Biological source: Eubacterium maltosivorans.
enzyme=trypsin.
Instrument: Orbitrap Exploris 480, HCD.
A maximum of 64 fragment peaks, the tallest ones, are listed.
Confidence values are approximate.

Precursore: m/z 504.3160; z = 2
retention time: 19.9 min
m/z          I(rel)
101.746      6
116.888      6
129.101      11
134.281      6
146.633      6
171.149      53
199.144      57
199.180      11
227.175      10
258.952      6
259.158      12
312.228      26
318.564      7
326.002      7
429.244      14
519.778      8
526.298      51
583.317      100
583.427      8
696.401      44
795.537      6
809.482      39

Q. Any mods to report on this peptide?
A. No, nothing to report.

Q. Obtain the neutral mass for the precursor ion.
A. The calculation (m/z − 1.00728) × 2 returns 1006.617 Da.

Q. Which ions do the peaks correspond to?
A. y5 at 429.24, y6 at 526.30, y7 at 583.32, y8 at 696.40, y9 at 809.48, b2 at 199.14, b3 at 312.23, y1-H2O at 129.10, a2 at 171.15, LL-CO internal at 199.18, LL internal at 227.18

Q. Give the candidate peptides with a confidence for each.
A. VVLLGPPGAGK
Probability: 99%
Runners-up: -